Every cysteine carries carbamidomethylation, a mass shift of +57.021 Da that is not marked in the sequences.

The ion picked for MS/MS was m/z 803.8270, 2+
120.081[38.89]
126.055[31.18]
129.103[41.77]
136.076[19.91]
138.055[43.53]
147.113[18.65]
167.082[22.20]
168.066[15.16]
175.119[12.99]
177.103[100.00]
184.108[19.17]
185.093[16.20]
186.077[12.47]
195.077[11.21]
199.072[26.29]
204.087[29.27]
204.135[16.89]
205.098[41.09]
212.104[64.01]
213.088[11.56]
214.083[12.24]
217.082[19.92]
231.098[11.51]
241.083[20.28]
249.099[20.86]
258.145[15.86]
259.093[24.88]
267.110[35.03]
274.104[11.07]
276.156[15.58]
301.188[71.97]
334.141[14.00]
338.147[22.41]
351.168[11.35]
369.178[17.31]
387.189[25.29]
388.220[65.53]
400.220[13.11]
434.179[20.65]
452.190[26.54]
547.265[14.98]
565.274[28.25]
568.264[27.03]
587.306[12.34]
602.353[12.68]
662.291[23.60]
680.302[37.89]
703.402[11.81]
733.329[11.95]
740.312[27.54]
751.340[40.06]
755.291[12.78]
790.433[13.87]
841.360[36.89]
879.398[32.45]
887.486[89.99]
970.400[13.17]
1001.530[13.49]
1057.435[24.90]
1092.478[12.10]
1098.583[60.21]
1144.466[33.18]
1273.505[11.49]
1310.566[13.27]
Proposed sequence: GFEESSETGDYEEK [0.99]
Mods: none
Precursor mass error: +4.7 ppm
Share of listed intensity explained: 31%
Bonds covered: 10 of 13
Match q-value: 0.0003
Neutral mass: 1605.639 Da
Termini: one end was not made by the enzyme
Residues the ladder does not order: G1-F2, G9-D10, Y11-E12
Identified fragments:
* 147.113 = y1
* 276.156 = y2
* 568.264 = y4
* 740.312 = y6
* 841.360 = y7
* 970.400 = y8
* 1057.435 = y9
* 1144.466 = y10
* 1273.505 = y11
* 205.098 = b2
* 334.141 = b3
* 129.103 = y1-H2O
* 258.145 = y2-H2O
* 387.189 = y3-H2O
* 177.103 = a2
* 274.104 = internal TGD
* 120.081 = Imm-F
* 136.076 = Imm-Y

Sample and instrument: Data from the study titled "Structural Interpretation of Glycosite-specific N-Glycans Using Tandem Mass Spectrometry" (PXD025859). Conditions of this sample: organism: Mus musculus; material: brain; treatment: sialidase. Proteins were proteolysed with trypsin. The measurements used Orbitrap Fusion Lumos as the mass spectrometer and HCD for fragmentation.